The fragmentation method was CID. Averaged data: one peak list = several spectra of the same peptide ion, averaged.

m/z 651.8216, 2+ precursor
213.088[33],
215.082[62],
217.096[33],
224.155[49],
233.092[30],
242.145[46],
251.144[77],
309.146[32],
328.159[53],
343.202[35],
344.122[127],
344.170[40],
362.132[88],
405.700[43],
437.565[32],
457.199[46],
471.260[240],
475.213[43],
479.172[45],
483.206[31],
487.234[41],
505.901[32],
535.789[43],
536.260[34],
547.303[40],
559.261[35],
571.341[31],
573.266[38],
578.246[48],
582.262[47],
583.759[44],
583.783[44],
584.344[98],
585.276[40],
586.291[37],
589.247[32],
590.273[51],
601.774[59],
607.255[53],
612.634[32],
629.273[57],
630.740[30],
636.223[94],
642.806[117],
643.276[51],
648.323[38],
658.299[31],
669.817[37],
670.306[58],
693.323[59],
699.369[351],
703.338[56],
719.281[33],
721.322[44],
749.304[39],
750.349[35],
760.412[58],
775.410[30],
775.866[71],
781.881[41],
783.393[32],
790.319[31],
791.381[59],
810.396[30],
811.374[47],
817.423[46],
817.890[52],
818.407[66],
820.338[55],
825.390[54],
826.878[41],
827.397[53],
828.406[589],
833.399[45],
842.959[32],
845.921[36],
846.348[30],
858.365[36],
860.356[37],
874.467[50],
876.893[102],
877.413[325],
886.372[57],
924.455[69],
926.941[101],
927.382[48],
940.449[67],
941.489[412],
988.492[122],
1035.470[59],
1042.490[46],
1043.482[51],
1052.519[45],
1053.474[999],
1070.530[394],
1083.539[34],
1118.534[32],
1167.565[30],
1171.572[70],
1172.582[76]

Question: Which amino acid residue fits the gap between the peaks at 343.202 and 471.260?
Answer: The two peaks differ by 128.058; this matches glutamine (Q), residue mass 128.059.

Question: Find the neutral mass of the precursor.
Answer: The calculation (m/z − 1.00728) × 2 returns 1301.629 Da.

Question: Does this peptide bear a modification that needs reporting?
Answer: None.

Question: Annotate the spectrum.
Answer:
* 343.202 = y3+ +APR
* 471.260 = y4+ +Q
* 584.344 = y5+ +L
* 699.369 = y6+ +D
* 828.406 = y7+ +E
* 941.489 = y8+ +I
* 1070.530 = y9+ +E
* 1171.572 = y10+ +T
* 586.291 = y10++
* 233.092 = b2+ +MT
* 362.132 = b3+ +E
* 475.213 = b4+ +I
* 719.281 = b6+ +ED
* 810.396 = y7-H2O+
* 811.374 = y7-NH3+
* 405.700 = y7-H2O++
* 924.455 = y8-NH3+
* 1052.519 = y9-H2O+
* 215.082 = b2-H2O+
* 344.122 = b3-H2O+
* 457.199 = b4-H2O+
* 642.806 = precursor-H2O++
* 344.170 = int(TEI)
* 1172.582 = y10+ 13C

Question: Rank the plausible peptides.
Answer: MTEIEDLQAPR (0.99)

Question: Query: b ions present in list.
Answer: b2, b3, b4 and b6.

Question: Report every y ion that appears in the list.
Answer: y3, y4, y5, y6, y7, y8, y9 and y10.

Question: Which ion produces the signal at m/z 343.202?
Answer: The annotation at m/z 343.202 is y3+, which stands for the last 3 residues (APR), charge 1+.